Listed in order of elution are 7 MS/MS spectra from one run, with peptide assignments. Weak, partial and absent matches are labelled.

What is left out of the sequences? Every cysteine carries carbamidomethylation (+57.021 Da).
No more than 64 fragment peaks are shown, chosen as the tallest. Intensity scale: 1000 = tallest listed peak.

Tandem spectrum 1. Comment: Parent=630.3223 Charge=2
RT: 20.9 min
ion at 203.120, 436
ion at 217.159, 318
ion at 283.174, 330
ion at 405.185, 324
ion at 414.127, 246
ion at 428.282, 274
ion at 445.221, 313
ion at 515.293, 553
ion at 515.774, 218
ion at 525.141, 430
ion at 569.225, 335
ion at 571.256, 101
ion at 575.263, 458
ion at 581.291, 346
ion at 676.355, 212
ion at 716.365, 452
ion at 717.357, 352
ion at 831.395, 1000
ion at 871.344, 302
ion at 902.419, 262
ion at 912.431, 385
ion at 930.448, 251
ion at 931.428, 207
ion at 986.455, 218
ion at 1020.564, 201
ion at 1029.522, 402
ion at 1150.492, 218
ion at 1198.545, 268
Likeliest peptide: VMVVDSNPATAR
Est. probability: 0.90
Other possibilities: none
Calculated mass: 1258.6340 Da
Error: -3.1 ppm
Share of listed intensity explained: 33%
Species: Caulobacter vibrioides
Ions assigned:
203.120 → a2
515.293 → y5
716.365 → y7
831.395 → y8
930.448 → y9
1029.522 → y10

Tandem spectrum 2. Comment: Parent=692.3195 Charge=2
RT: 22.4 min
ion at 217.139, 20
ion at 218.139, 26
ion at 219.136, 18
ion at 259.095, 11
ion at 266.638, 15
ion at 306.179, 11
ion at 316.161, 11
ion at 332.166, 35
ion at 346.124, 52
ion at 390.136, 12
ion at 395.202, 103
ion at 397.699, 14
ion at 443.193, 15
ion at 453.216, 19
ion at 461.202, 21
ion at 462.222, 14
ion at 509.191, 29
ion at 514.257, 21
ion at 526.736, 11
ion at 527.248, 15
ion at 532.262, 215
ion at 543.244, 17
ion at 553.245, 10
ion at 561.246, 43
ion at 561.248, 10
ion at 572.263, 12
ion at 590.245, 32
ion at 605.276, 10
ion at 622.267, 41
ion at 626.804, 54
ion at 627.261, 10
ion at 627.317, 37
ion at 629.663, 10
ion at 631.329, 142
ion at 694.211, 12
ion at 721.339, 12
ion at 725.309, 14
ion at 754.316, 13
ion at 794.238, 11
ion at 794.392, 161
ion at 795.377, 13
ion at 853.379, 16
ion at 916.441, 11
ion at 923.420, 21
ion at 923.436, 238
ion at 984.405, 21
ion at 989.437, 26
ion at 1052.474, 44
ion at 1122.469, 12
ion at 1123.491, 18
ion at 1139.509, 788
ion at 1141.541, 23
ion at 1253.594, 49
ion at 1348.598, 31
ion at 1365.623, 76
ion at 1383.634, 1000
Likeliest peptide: MISEEYVHYGR
Est. probability: 0.99
Other possibilities: none
Calculated mass: 1382.6289 Da
Error: -3.2 ppm
Share of listed intensity explained: 81%
Species: Caulobacter vibrioides
Ions assigned:
217.139 → a2
332.166 → b3
346.124 → internal-SEE
395.202 → y3
397.699 → y6^2
443.193 → b4-H2O
453.216 → y7-H2O^2
461.202 → b4
462.222 → y7^2
526.736 → y8^2
532.262 → y4
561.248 → y9-H2O^2
590.245 → b5
626.804 → y10^2
631.329 → y5
794.392 → y6
923.436 → y7
989.437 → b8
1052.474 → y8
1122.469 → y9-NH3
1139.509 → y9
1383.634 → precursor

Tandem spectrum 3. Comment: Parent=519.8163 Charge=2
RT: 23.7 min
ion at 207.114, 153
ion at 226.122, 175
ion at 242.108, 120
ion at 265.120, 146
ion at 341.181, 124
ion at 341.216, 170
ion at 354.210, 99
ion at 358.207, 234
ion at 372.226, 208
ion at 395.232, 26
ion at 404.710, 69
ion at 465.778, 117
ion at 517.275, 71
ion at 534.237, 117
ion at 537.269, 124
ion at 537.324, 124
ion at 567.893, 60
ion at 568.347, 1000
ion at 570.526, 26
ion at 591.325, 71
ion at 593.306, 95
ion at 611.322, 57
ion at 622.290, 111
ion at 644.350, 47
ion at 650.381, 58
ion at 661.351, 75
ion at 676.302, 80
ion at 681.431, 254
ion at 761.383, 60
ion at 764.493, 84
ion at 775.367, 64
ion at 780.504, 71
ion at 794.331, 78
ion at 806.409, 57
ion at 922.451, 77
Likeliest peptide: GLVANLLNPK
Est. probability: 0.70
Other possibilities: none
Ions assigned:
341.181 → y3-NH3
341.216 → b4
358.207 → y3
568.347 → b6
681.431 → b7

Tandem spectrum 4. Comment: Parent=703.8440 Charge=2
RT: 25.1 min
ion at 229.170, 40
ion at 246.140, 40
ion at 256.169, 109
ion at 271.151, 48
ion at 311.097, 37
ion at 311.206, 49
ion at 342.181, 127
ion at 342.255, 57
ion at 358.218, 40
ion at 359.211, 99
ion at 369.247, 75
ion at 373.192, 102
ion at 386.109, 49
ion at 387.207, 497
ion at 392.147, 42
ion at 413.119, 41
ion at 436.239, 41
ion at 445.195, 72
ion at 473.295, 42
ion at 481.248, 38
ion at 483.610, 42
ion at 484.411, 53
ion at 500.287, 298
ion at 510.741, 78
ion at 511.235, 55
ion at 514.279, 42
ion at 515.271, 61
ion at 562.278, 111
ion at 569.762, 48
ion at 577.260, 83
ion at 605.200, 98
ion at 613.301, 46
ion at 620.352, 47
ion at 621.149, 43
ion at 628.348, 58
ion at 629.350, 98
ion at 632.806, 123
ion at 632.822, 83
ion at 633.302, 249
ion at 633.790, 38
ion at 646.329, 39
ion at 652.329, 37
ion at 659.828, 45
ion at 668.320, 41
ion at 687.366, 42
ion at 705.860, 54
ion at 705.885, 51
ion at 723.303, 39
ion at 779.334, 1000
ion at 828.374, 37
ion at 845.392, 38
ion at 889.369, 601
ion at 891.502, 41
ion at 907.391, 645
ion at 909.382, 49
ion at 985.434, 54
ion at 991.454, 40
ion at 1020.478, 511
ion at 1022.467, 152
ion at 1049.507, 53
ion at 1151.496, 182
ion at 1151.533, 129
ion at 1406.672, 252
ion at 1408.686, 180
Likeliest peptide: AALMIQGCGSDVGK
Est. probability: 0.99
Other possibilities: none
Calculated mass: 1405.6694 Da
Error: +2.9 ppm
Share of listed intensity explained: 63%
Species: Caulobacter vibrioides
Ions assigned:
256.169 → b3
358.218 → internal-LMI
359.211 → a4
373.192 → internal-MIQ
387.207 → b4
445.195 → y9-H2O^2
500.287 → b5
510.741 → y10^2
562.278 → y6
628.348 → b6
632.806 → y12^2
668.320 → y13^2
779.334 → y8
828.374 → b8-NH3
845.392 → b8
889.369 → y9-H2O
907.391 → y9
1020.478 → y10
1151.533 → y11
1406.672 → precursor

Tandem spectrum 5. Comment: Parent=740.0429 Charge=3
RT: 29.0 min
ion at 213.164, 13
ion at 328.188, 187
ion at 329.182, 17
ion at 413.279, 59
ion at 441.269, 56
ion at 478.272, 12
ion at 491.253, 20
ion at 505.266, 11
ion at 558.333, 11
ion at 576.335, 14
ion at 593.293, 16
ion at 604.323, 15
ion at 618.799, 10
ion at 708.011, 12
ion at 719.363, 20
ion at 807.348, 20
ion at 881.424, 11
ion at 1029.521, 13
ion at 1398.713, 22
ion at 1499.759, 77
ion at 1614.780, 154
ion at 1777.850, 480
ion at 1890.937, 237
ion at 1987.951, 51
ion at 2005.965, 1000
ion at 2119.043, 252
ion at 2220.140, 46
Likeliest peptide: VLDIYDTQAGLGDKNHVMTK
Est. probability: 0.90
Other possibilities: none
Calculated mass: 2217.1100 Da
Error: -1.4 ppm
Share of listed intensity explained: 92%
Species: Caulobacter vibrioides
Ions assigned:
328.188 → b3
441.269 → b4
478.272 → y4
505.266 → internal-LDIY
576.335 → a5
604.323 → b5
719.363 → b6
1029.521 → y9
1398.713 → y13
1499.759 → y14
1614.780 → y15
1777.850 → y16
1890.937 → y17
1987.951 → y18-H2O
2005.965 → y18
2119.043 → y19

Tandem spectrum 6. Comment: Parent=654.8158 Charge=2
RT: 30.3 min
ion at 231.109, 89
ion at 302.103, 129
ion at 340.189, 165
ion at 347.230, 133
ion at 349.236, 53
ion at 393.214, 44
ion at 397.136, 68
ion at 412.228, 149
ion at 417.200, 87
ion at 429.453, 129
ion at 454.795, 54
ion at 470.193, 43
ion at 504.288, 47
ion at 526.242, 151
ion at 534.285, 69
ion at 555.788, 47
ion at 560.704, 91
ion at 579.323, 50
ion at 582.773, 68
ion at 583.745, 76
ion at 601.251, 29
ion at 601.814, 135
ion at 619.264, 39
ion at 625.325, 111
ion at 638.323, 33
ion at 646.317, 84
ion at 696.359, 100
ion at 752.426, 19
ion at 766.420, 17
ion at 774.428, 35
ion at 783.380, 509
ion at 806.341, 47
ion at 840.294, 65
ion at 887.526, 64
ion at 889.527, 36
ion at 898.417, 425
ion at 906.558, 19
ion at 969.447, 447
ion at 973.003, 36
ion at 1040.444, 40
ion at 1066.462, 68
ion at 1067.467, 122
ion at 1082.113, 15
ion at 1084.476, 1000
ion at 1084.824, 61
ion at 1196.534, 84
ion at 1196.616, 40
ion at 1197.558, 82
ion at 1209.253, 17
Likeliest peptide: EIPWNAPYYR
Est. probability: 0.60
Other possibilities: none
Ions assigned:
340.189 → b3
646.317 → precursor-NH3^2
783.380 → y6
969.447 → y7

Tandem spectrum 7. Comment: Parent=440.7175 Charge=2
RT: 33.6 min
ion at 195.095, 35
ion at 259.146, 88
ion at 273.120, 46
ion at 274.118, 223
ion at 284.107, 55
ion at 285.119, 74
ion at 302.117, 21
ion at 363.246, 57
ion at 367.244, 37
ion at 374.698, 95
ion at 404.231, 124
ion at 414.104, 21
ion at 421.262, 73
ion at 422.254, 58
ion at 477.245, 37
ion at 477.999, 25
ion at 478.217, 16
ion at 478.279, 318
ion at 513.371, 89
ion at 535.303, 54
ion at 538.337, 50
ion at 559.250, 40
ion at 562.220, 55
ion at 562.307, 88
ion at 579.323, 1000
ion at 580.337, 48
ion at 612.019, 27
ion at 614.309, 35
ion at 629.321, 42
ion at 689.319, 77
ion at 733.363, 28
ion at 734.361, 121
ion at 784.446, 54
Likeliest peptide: DWTGFVR
Est. probability: 0.85
Other possibilities: none
Calculated mass: 879.4239 Da
Error: -3.9 ppm
Share of listed intensity explained: 62%
Species: Caulobacter vibrioides
Ions assigned:
274.118 → a2
284.107 → b2-H2O
302.117 → b2
374.698 → y6-NH3^2
404.231 → y3-NH3
421.262 → y3
478.279 → y4
562.307 → y5-NH3
579.323 → y5

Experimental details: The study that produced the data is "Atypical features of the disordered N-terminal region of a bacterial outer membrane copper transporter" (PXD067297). The sample analysed here came from Caulobacter vibrioides NA1000. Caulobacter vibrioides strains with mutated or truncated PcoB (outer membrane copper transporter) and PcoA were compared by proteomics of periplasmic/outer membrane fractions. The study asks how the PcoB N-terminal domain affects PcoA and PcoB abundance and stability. Sample details: strain: NA1000; medium: PYE. The proteins had been digested by trypsin. Instrument: timsTOF Pro.